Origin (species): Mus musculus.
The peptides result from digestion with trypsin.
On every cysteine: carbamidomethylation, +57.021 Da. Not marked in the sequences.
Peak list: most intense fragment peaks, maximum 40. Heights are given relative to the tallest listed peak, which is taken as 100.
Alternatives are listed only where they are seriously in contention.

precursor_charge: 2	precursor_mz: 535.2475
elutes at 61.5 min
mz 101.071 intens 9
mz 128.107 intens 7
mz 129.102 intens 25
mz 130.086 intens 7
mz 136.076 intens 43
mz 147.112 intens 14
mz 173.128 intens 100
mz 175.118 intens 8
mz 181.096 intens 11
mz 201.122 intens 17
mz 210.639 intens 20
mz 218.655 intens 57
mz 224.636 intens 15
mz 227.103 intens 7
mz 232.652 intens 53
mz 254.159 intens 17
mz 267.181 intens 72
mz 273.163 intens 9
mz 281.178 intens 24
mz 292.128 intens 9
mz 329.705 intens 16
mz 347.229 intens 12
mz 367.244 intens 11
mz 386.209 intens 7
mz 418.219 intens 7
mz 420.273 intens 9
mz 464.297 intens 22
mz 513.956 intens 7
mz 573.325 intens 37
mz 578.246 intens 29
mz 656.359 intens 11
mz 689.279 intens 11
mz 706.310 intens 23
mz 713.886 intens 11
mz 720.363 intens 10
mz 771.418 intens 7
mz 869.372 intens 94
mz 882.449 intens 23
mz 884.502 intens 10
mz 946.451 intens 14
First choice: TVYQCWGR (99%)
Mods: only the fixed ones
Elemental formula: C47H68N14O13S
Mass error: -0.6 ppm
From protein: Integrin alpha-D (Itgad, Q3V0T4)
Annotated peaks: a2 at 173.128; y6 at 869.372; immonium Y at 136.076; y4 at 578.246; y5 at 706.310; b2 at 201.122; y5-NH3 at 689.279; immonium Q at 101.071; y1 at 175.118; y3 at 418.219